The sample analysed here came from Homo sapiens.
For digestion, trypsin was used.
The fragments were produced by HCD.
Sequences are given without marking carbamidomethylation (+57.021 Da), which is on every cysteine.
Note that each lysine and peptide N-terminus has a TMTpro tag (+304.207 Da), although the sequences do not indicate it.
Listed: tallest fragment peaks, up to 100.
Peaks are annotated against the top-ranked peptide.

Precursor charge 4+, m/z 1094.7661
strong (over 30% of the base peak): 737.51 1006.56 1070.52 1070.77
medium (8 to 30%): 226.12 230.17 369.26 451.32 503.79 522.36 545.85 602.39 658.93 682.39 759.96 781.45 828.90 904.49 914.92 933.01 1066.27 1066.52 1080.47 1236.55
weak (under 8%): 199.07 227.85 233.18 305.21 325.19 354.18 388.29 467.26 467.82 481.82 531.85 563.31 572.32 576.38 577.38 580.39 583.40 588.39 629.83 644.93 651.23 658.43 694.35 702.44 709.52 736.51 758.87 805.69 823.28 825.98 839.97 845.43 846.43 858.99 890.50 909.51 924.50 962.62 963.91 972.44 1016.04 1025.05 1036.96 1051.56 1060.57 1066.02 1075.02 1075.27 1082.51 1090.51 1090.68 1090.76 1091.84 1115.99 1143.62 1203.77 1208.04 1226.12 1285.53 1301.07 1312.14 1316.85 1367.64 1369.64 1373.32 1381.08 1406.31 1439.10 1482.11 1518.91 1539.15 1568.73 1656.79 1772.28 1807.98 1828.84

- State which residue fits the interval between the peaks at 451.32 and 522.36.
  It works out to 71.04, which fits alanine (A) (residue mass 71.04).

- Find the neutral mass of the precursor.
  4375.035 Da, which is the difference m/z − 1.00728 multiplied by 4.

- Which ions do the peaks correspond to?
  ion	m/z
y1 +K	451.32
y2 +A	522.36
y3 +C	682.39
y4 +V	781.45
y5 +Q	909.51
y6 +P	1006.56
y6 2+	503.79
y7 +H	1143.62
y7 2+	572.32
y8 2+ +D	629.83
y9 2+ +E	694.35
y10 2+ +E	758.87
y14 2+	963.91
b1 +K	737.51
b1 2+	369.26
b3 +PQ	962.62
b3 2+	481.82
b4 +Q	1090.68
b4 2+	545.85
b5 +L	1203.77
b5 2+	602.39
b6 +I	1316.85
b6 2+	658.93
b7 2+ +S	702.44
b8 +D	1518.91
b8 2+	759.96
b9 2+ +C	839.97
b10 +E	1807.98
b10 2+	904.49
b11 2+ +G	933.01
b13 2+ +PS	1025.05
b14 2+ +A	1060.57
y12-H3PO4	1656.79
y12-H3PO4 2+	828.90
y14-H3PO4	1828.84
y14-H3PO4 2+	914.92
b11-NH3 2+	924.50
b13-H2O 2+	1016.04
b14-H2O 2+	1051.56
a1	709.52
parent-NH3 4+	1090.51
internal PQ	226.12
internal PQV	325.19
internal PQQ	354.18
internal PQQL	467.26
tag ion	305.21
parent-NH3 4+ M+1	1090.76

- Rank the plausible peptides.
  KPQQLISDCEGPSASENGDAS(+79.97)EEDHPQVCAK
Probability: 0.99
Competing matches: none

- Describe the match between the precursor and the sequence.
  Referenced to the computed m/z of 1094.7712, the error is -4.6 ppm.